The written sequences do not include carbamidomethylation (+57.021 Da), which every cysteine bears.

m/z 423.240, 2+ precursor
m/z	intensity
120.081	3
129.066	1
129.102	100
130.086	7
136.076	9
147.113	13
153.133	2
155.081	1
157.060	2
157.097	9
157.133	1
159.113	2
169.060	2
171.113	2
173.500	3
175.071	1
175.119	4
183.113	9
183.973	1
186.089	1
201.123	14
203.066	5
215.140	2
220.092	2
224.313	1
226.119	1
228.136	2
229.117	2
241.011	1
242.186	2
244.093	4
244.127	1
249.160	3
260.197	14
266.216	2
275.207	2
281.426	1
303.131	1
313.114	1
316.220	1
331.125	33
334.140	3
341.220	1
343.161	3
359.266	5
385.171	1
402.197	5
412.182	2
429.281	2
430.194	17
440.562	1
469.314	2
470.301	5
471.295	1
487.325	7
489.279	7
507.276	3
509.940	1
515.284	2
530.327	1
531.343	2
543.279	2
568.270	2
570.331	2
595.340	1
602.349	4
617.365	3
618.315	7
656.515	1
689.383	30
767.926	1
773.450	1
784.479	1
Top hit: GVSDQVLK (99%)
Modified residues: none | Formula: C36H64N10O13 | Monoisotopic mass: 844.4654 Da | Share of listed intensity explained: 67% | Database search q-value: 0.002 | Source protein: ATP-binding cassette sub-family D member 3 (Abcd3, Q91VT3) | Position in protein: 536-543 | Species: Mus musculus | Neutral mass: 844.465 Da
What each peak is: a(2) (129.10) | internal SDQ (331.13) | y(6) (689.38) | internal VSDQ (430.19) | y(2) (260.20) | y(1) (147.11) | b(2) (157.10) | y(1)-NH3 (130.09) | y(4) (487.33) | y(3) (359.27) | internal SD (203.07) | y(4)-NH3 (470.30) | internal DQ (244.09) | y(5) (602.35) | internal DQV (343.16) | y(4)-H2O (469.31) | internal QV (228.14) | b(6)-H2O (568.27) | y(2)-H2O (242.19) | internal SDQ-H2O (313.11) | internal SD-CO (175.07) | b(3)-H2O (226.12) | internal QVL (341.22) | b(3) (244.13)

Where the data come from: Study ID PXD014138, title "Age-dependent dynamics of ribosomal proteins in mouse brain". The sample comes from Mus musculus. Conditions of this sample: strain: CD-1 IGS. Digested with trypsin. Instrument | Orbitrap Fusion.